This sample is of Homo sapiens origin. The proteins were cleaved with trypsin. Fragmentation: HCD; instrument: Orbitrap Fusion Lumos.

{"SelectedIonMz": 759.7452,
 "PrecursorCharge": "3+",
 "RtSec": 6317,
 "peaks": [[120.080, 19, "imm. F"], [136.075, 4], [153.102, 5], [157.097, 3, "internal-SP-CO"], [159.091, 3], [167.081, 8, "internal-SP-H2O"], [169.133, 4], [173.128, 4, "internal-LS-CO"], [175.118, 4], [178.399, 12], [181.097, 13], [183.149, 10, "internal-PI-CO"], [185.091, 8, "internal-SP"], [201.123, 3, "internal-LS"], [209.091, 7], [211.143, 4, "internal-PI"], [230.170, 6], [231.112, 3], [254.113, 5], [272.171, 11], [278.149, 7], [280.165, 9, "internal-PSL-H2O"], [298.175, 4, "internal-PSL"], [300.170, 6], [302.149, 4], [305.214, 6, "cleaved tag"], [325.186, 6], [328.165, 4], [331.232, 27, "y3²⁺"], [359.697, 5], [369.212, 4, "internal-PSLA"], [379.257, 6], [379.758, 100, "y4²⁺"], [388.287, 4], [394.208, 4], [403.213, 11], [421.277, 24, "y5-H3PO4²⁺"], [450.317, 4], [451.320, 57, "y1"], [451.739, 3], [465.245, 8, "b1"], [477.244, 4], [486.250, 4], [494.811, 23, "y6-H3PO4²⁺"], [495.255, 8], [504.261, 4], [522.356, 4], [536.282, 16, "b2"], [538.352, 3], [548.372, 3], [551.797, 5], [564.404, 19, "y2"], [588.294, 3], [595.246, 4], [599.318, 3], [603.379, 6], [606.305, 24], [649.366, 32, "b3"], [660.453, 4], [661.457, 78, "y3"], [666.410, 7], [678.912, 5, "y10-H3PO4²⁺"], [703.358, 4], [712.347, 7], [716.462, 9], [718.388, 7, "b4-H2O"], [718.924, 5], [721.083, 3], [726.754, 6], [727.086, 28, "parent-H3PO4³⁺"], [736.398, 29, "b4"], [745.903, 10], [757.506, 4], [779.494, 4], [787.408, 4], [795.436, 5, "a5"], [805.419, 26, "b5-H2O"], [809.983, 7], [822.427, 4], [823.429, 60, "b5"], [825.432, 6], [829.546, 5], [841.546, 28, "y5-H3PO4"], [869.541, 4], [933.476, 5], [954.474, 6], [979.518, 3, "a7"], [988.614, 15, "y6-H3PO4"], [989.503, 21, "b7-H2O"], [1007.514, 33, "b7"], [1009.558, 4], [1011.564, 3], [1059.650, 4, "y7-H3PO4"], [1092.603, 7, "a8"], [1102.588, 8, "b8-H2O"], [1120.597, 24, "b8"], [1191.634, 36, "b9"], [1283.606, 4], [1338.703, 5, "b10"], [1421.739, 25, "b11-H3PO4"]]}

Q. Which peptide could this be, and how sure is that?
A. [+304.2071]-C[+57.0215]ALSSPSLAFT[+79.9663]PPIK[+304.2071]
P(correct): 0.99

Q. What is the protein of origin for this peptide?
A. Nucleoporin NUP35 (NUP35, Q8NFH5), residues 255 to 269.

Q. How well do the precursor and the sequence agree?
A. The calculated m/z comes out at 759.7452, for an error of 0.0 ppm.